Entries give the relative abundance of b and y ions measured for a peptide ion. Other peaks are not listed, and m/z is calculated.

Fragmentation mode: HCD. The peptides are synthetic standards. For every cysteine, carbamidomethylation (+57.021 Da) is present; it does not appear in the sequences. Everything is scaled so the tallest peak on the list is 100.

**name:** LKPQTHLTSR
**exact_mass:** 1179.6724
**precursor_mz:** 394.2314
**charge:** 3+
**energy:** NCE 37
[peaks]
> 175.119 (30) y1+
> 242.186 (6) b2+
> 262.151 (13) y2+
> 307.174 (20) y5++
> 357.698 (11) y6++
> 363.199 (46) y3+
> 470.254 (18) y8++
> 476.283 (64) y4+
> 613.342 (57) y5+
> 714.389 (100) y6+
> 842.448 (35) y7+
> 939.501 (7) y8+

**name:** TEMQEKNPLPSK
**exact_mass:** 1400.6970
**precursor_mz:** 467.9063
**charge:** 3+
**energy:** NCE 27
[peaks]
> 147.113 (8) y1+
> 231.098 (41) b2+
> 234.145 (9) y2+
> 271.171 (15) y5++
> 328.192 (2) y6++
> 331.198 (79) y3+
> 362.138 (3) b3+
> 392.240 (2) y7++
> 431.192 (5) b7++
> 444.282 (4) y4+
> 456.761 (2) y8++
> 479.719 (6) b8++
> 490.197 (2) b4+
> 520.790 (7) y9++
> 541.334 (26) y5+
> 586.311 (100) y10++
> 619.239 (4) b5+
> 650.832 (24) y11++
> 655.377 (8) y6+
> 747.334 (4) b6+
> 783.472 (3) y7+
> 861.377 (13) b7+
> 912.515 (6) y8+

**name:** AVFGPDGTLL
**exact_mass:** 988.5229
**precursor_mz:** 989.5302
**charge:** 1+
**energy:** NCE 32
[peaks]
> 171.113 (19) b2+
> 318.181 (12) b3+
> 375.203 (15) b4+
> 615.335 (100) y6+
> 644.304 (18) b7+
> 672.356 (79) y7+
> 745.352 (28) b8+
> 819.425 (39) y8+

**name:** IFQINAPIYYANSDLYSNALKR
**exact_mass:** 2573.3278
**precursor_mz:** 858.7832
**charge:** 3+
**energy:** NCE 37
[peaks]
> 175.119 (78) y1+
> 261.160 (66) b2+
> 303.214 (21) y2+
> 389.218 (74) b3+
> 416.298 (18) y3+
> 487.335 (13) y4+
> 601.378 (20) y5+
> 687.382 (13) b6+
> 688.410 (75) y6+
> 839.415 (14) y14++
> 851.473 (73) y7+
> 944.484 (19) y16++
> 964.557 (100) y8+
> 1079.584 (48) y9+
> 1166.616 (58) y10+
> 1280.659 (74) y11+
> 1351.696 (99) y12+
> 1514.760 (79) y13+
> 1677.823 (48) y14+
> 1887.960 (15) y16+

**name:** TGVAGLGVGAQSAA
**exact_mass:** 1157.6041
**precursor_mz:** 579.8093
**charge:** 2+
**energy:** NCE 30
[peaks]
> 159.076 (87) b2+
> 161.092 (100) y2+
> 248.124 (50) y3+
> 258.145 (14) b3+
> 329.182 (55) b4+
> 376.183 (17) y4+
> 386.203 (24) b5+
> 499.287 (69) b6+
> 504.241 (14) y6+
> 556.309 (34) b7+
> 655.377 (44) b8+
> 660.331 (26) y8+
> 712.399 (36) b9+
> 773.415 (8) y9+
> 783.436 (34) b10+
> 830.437 (12) y10+
> 911.495 (25) b11+
> 998.527 (24) b12+

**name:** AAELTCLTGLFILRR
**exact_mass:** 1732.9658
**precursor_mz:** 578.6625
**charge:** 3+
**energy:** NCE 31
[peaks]
> 143.081 (27) b2+
> 175.119 (7) y1+
> 272.124 (20) b3+
> 385.208 (2) b4+
> 437.785 (5) y7++
> 488.309 (9) y8++
> 544.851 (16) y9++
> 624.866 (47) y10++
> 675.390 (100) y11++
> 731.932 (65) y12++
> 796.453 (71) y13++
> 831.972 (11) y14++

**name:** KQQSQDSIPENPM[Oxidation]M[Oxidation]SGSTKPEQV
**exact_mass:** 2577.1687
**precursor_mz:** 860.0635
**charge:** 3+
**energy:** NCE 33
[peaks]
> 118.086 (4) y1+
> 246.145 (29) y2+
> 257.161 (7) b2+
> 358.172 (2) b6++
> 375.187 (4) y3+
> 385.219 (10) b3+
> 401.688 (5) b7++
> 472.251 (91) b4+
> 571.278 (1) b10++
> 600.335 (25) y5+
> 613.773 (7) y11++
> 628.299 (3) b11++
> 662.300 (81) y12++
> 676.826 (3) b12++
> 701.383 (9) y6+
> 715.337 (24) b6+
> 719.321 (7) y13++
> 802.369 (22) b7+
> 823.861 (3) b14++
> 832.369 (22) y15++
> 845.436 (18) y8+
> 915.453 (100) b8+
> 932.468 (23) y9+
> 1079.504 (16) y10+
> 1141.548 (8) b10+
> 1226.539 (2) y11+
> 1255.591 (16) b11+
> 1323.592 (5) y12+

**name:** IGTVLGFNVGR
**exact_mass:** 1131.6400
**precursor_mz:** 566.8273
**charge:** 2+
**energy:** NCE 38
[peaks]
> 171.113 (14) b2+
> 175.119 (8) y1+
> 232.140 (5) y2+
> 272.160 (18) b3+
> 331.209 (4) y3+
> 371.229 (4) b4+
> 445.252 (8) y4+
> 592.320 (13) y5+
> 649.342 (100) y6+
> 762.426 (86) y7+
> 861.494 (17) y8+
> 962.542 (6) y9+
> 1019.563 (22) y10+

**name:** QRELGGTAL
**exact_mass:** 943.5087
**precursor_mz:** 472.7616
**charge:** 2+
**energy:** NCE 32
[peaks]
> 132.102 (96) y1+
> 203.139 (61) y2+
> 285.167 (6) b2+
> 292.661 (2) b5++
> 321.172 (5) b6++
> 371.696 (9) b7++
> 407.214 (3) b8++
> 414.210 (11) b3+
> 527.294 (23) b4+
> 584.315 (18) b5+
> 641.337 (54) b6+
> 742.384 (100) b7+
> 813.421 (73) b8+
> 816.457 (2) y8+